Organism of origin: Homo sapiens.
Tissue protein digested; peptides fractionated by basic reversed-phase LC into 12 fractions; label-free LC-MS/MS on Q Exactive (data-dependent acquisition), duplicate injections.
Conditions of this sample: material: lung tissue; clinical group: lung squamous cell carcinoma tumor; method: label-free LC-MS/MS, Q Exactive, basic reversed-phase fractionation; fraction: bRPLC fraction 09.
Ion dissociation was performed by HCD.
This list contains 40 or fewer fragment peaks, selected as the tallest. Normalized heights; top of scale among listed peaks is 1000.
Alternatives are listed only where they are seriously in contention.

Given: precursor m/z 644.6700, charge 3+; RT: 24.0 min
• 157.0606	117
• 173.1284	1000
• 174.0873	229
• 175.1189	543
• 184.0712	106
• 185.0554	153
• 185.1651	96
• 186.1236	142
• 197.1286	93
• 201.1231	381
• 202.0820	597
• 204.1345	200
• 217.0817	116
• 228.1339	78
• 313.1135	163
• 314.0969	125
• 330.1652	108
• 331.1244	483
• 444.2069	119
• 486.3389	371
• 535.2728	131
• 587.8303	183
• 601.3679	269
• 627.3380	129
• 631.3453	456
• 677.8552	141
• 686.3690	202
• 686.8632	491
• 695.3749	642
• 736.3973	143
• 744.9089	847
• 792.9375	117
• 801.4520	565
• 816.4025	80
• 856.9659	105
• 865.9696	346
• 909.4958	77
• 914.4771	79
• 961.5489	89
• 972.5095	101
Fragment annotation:
* 173.1284 = internal IS-CO
* 174.0873 = a2
* 175.1189 = y1
* 184.0712 = b2-H2O
* 185.0554 = b2-NH3
* 186.1236 = internal GK
* 201.1231 = internal IS
* 202.0820 = b2
* 217.0817 = internal SE
* 228.1339 = internal VQ
* 313.1135 = b3-H2O
* 314.0969 = b3-NH3
* 330.1652 = internal SEL
* 331.1244 = b3
* 444.2069 = b4
* 587.8303 = y10++
* 631.3453 = y11++
* 686.3690 = y12-H2O++
* 686.8632 = y12-NH3++
* 695.3749 = y12++
* 736.3973 = y13-NH3++
* 744.9089 = y13++
* 792.9375 = y14-NH3++
* 801.4520 = y14++
* 856.9659 = y15-H2O++
* 865.9696 = y15++
* 909.4958 = y16++
* 972.5095 = y8-NH3
Leading candidate: NSELVQSGKSEISELRR - 0.90
Molecular formula: C79H138N26O30; Precursor error: -9.8 ppm; Matched intensity: 83%; Bond coverage: 8 of 16; Precursor neutral mass: 1930.988 Da